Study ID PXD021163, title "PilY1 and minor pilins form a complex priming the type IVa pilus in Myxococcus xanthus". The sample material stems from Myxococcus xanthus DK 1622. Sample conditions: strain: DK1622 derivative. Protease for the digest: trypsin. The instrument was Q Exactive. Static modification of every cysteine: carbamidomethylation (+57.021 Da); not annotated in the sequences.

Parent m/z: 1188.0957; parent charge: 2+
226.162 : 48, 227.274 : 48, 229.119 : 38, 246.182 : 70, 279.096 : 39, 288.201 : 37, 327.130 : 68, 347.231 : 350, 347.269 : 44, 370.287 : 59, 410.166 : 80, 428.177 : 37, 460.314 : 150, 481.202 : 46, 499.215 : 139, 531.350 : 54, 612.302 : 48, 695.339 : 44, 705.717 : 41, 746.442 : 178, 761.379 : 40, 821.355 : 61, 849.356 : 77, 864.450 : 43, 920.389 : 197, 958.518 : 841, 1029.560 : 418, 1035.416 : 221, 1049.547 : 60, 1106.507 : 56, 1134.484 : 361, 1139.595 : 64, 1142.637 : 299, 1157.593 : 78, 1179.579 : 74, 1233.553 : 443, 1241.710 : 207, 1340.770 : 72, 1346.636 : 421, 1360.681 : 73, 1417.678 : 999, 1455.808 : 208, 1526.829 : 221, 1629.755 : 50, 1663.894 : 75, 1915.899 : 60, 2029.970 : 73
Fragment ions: {"y2+": 246.182, "y3+": 347.231, "y4+": 460.314, "y5+": 531.350, "y7+": 746.442, "y9+": 958.518, "y10+": 1029.560, "y11+": 1142.637, "y12+": 1241.710, "y13+": 1340.770, "y14+": 1455.808, "y15+": 1526.829, "y16+": 1663.894, "b2+": 279.096, "b7+": 849.356, "b8+": 920.389, "b9+": 1035.416, "b10+": 1134.484, "b11+": 1233.553, "b12+": 1346.636, "b13+": 1417.678, "b15+": 1629.755, "b18+": 1915.899, "a7+": 821.355, "precursor-NH3++": 1179.579, "int(PDN)": 327.130, "int(PDNT)": 428.177, "int(PDNTA)": 499.215, "int(PDNTAI)": 612.302}
Sequences that fit: {"YDFQGTHADVVLAPDNTAITVK": 0.99}
Explained intensity: 87%
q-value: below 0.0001
Source protein: Nucleotide-binding protein MXAN_1478 (MXAN_1478, Q1DC88)